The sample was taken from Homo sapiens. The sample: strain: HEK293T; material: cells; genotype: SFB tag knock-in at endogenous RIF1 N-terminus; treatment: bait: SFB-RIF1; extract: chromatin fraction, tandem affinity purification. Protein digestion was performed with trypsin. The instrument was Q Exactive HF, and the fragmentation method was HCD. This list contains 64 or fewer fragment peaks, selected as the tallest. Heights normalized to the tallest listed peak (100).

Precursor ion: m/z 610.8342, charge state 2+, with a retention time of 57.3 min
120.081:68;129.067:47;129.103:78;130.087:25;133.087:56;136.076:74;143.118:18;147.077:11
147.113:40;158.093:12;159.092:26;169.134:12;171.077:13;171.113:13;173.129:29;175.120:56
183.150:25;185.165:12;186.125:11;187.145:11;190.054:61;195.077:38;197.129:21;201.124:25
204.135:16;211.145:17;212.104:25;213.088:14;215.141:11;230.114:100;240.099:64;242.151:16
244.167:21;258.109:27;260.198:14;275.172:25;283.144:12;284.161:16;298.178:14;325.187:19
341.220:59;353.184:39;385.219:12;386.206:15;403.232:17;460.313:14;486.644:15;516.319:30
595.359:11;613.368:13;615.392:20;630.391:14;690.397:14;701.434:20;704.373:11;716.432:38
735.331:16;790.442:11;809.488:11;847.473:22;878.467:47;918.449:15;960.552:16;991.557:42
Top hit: TQIGMTESLLK
How sure: 99%
Also possible: none in contention
Formula: C52H93N13O18S
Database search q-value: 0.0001
Precursor neutral mass: 1219.654 Da
Residues the ladder does not order: T1-Q2, G4-E7, S8-L9
Fragment matches:
120.081:68 ?;129.067:47 ?;129.103:78 y1-H2O;130.087:25 y1-NH3;133.087:56 ?;136.076:74 ?;143.118:18 ?;147.077:11 ?
147.113:40 y1;158.093:12 ?;159.092:26 ?;169.134:12 ?;171.077:13 ?;171.113:13 ?;173.129:29 ?;175.120:56 ?
183.150:25 ?;185.165:12 ?;186.125:11 ?;187.145:11 ?;190.054:61 ?;195.077:38 ?;197.129:21 ?;201.124:25 ?
204.135:16 ?;211.145:17 ?;212.104:25 b2-H2O;213.088:14 b2-NH3;215.141:11 ?;230.114:100 b2;240.099:64 ?;242.151:16 ?
244.167:21 ?;258.109:27 ?;260.198:14 y2;275.172:25 ?;283.144:12 ?;284.161:16 ?;298.178:14 ?;325.187:19 b3-H2O
341.220:59 ?;353.184:39 ?;385.219:12 ?;386.206:15 ?;403.232:17 ?;460.313:14 y4;486.644:15 ?;516.319:30 ?
595.359:11 ?;613.368:13 ?;615.392:20 ?;630.391:14 ?;690.397:14 ?;701.434:20 ?;704.373:11 ?;716.432:38 ?
735.331:16 ?;790.442:11 ?;809.488:11 ?;847.473:22 ?;878.467:47 y8;918.449:15 ?;960.552:16 ?;991.557:42 y9